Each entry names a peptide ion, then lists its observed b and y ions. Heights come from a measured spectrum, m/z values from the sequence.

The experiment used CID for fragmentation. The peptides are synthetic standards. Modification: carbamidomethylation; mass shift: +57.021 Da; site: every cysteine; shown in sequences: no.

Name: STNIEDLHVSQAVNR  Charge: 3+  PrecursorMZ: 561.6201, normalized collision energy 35
175.119 1 y1
189.087 5 b2
230.137 1 y4++
289.162 2 y2
294.167 1 y5++
303.130 5 b3
337.683 1 y6++
387.217 1 y7++
388.230 9 y3
416.214 9 b4
455.717 6 b8++
455.746 6 y8++
459.267 4 y4
505.251 1 b9++
512.288 20 y9++
545.257 3 b5
548.767 2 b10++
569.802 7 y10++
587.326 4 y5
612.796 2 b11++
634.323 77 y11++
648.315 2 b12++
660.284 2 b6
674.358 6 y6
690.865 28 y12++
747.887 100 y13++
773.368 4 b7
773.426 4 y7
798.410 1 y14++
910.427 1 b8
910.485 1 y8
1009.495 1 b9
1023.569 1 y9
1096.527 1 b10
1138.596 1 y10
1224.585 1 b11
1267.639 1 y11

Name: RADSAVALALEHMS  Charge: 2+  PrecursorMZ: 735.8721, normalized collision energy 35
228.146 1 b2
237.090 1 y2
336.177 1 b7++
343.172 4 b3
374.149 6 y3
392.719 3 b8++
428.238 8 b9++
430.204 1 b4
436.221 1 y8++
484.780 6 b10++
501.242 2 b5
503.192 4 y4
521.273 1 y10++
549.301 2 b11++
564.790 2 y11++
600.310 12 b6
616.276 7 y5
617.831 100 b12++
622.303 3 y12++
657.822 2 y13++
671.347 10 b7
683.351 70 b13++
687.313 10 y6
784.431 14 b8
800.397 3 y7
855.468 17 b9
871.434 5 y8
968.552 17 b10
970.503 2 y9
1041.540 1 y10
1097.595 43 b11
1128.572 5 y11
1234.654 3 b12
1243.599 1 y12
1314.636 1 y13
1365.694 1 b13

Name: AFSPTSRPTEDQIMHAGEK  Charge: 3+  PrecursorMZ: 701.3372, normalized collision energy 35
219.113 4 b2
271.140 1 y5++
276.155 1 y2
306.145 5 b3
333.177 2 y3
336.660 1 y6++
374.193 1 b7++
393.202 1 y7++
403.198 1 b4
404.214 3 y4
457.232 4 y8++
473.243 2 b9++
504.245 1 b5
514.745 4 y9++
541.273 7 y5
579.266 2 y10++
591.277 2 b6
595.278 1 b11++
629.790 4 y11++
659.307 5 b12++
672.313 12 y6
715.849 3 b13++
747.378 2 b7
756.367 6 y13++
781.369 1 b14++
785.397 6 y7
799.883 4 y14++
844.431 1 b8
850.407 11 y15++
885.417 7 b16++
898.933 100 y16++
913.456 4 y8
942.449 96 y17++
945.479 2 b9
978.449 5 b18++
1015.984 2 y18++
1028.483 2 y9
1074.521 2 b10
1157.526 3 y10
1189.548 1 b11
1258.573 1 y11
1317.607 1 b12
1355.626 1 y12

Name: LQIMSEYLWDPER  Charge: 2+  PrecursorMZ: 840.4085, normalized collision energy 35
242.150 7 b2
304.162 1 y2
355.234 14 b3
401.214 82 y3
408.206 1 y6++
486.274 5 b4
516.241 100 y4
554.259 2 y8++
573.307 4 b5
663.295 1 y10++
702.321 94 y5
702.349 94 b6
719.837 5 y11++
783.867 7 y12++
815.405 35 y6
865.412 15 b7
978.468 74 y7
978.496 74 b8
1107.510 16 y8
1164.576 67 b9
1194.543 39 y9
1279.603 34 b10
1325.583 31 y10
1376.656 1 b11
1438.667 36 y11
1505.698 4 b12
1566.726 1 y12

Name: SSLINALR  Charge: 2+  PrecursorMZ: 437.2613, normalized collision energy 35
175.071 23 b2
175.119 23 y1
237.145 1 y4++
288.155 38 b3
288.203 38 y2
293.687 1 y5++
350.229 50 y6++
359.240 14 y3
393.745 6 y7++
401.239 36 b4
473.283 100 y4
515.282 5 b5
586.320 87 b6
586.367 87 y5
699.404 49 b7
699.451 49 y6
786.483 1 y7

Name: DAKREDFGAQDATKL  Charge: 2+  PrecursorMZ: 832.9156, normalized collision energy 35
260.197 7 y2
315.166 2 b3
361.245 5 y3
402.217 1 y8++
432.282 19 y4
460.217 1 b8++
471.267 4 b4
495.736 2 b9++
533.264 1 y10++
547.309 8 y5
559.765 8 b10++
597.786 2 y11++
600.310 18 b5
617.278 17 b11++
652.797 7 b12++
675.367 9 y6
675.836 9 y12++
703.321 24 b13++
715.337 87 b6
739.884 6 y13++
746.404 5 y7
767.368 64 b14++
775.402 100 y14++
803.426 11 y8
862.405 15 b7
919.427 10 b8
950.494 62 y9
990.464 21 b9
1065.521 6 y10
1118.522 32 b10
1194.564 4 y11
1233.549 63 b11
1304.587 31 b12
1350.665 2 y12
1405.634 17 b13
1478.760 1 y13
1533.729 1 b14
1549.797 1 y14

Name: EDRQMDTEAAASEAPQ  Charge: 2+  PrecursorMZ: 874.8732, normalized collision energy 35
244.129 4 y2
245.077 1 b2
315.166 13 y3
401.178 1 b3
444.209 2 y4
503.201 1 b8++
529.237 1 b4
531.241 18 y5
574.238 1 b10++
602.278 17 y6
653.272 1 b12++
660.277 6 b5
673.315 12 y7
717.794 5 b13++
744.352 25 y8
753.312 23 b14++
775.304 10 b6
801.839 5 b15++
810.352 1 y15++
876.352 1 b7
974.443 4 y10
1005.394 12 b8
1076.431 17 b9
1089.469 3 y11
1147.468 35 b10
1218.505 49 b11
1220.510 11 y12
1305.538 9 b12
1348.568 1 y13
1434.580 24 b13
1505.617 100 b14
1602.670 1 b15

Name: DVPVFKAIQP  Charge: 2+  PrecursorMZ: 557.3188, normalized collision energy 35
215.103 2 b2
244.129 2 y2
312.155 1 b3
352.211 1 y6++
357.213 1 y3
379.216 1 b7++
411.224 1 b4
428.250 1 y4
435.758 1 b8++
450.271 100 y8++
499.787 10 b9++
499.805 10 y9++
558.292 1 b5
686.387 1 b6
703.414 3 y6
757.424 1 b7
802.482 1 y7
870.508 8 b8
899.535 6 y8
998.567 24 b9
998.603 24 y9

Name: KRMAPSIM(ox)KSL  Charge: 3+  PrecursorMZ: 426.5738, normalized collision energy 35
132.102 8 y1
143.105 1 b2++
174.118 1 y3++
208.626 2 b3++
219.134 21 y2
244.144 5 b4++
247.636 2 y4++
285.203 4 b2
292.671 39 b5++
304.178 28 y5++
336.187 32 b6++
347.229 19 y3
392.729 48 b7++
396.220 59 y7++
416.244 5 b3
466.246 20 b8++
487.281 37 b4
494.264 85 y4
497.259 1 y9++
530.294 100 b9++
573.810 66 b10++
575.310 15 y10++
584.334 7 b5
607.348 32 y5
671.366 9 b6
694.380 25 y6
784.450 6 b7
791.433 6 y7
862.470 1 y8
931.485 7 b8
993.511 1 y9

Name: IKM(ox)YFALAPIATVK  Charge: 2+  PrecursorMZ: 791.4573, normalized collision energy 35
242.186 6 b2
246.181 1 y2
347.229 6 y3
389.222 10 b3
418.266 5 y4
442.241 1 b7++
442.284 1 y9++
526.286 1 b9++
531.350 4 y5
552.285 12 b4
597.350 3 y11++
618.346 2 b11++
628.403 55 y6
670.868 7 y12++
699.353 94 b5
699.440 94 y7
718.405 9 b13++
734.915 25 y13++
770.391 54 b6
812.524 52 y8
883.475 100 b7
883.561 100 y9
954.512 39 b8
1030.630 47 y10
1051.564 2 b9
1164.649 4 b10
1193.693 46 y11
1235.686 7 b11
1336.733 4 b12
1340.728 46 y12
1435.802 6 b13

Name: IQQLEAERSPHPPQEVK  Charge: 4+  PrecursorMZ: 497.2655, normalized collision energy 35
147.113 1 y1
242.150 8 b2
246.181 7 y2
278.820 1 y7+++
340.182 1 y9+++
349.198 12 y6++
370.208 1 b3
375.224 1 y3
430.558 3 b11+++
435.230 2 y11+++
458.909 5 y12+++
462.909 1 b12+++
466.253 2 y8++
483.293 3 b4
501.923 1 y13+++
503.282 1 y4
528.278 1 b9++
537.946 1 b14+++
539.618 13 y14+++
576.804 26 b10++
580.960 15 b15+++
582.304 100 y15+++
587.820 1 y10++
600.335 2 y5
612.335 1 b5
613.983 3 b16+++
624.990 25 y16+++
645.333 10 b11++
652.341 1 y11++
683.372 1 b6
687.860 1 y12++
697.388 3 y6
742.386 2 b13++
752.381 1 y13++
806.416 2 b14++
812.415 1 b7
870.937 1 b15++
872.952 1 y15++
920.471 1 b16++
968.516 1 b8
1018.532 1 y9
1055.548 1 b9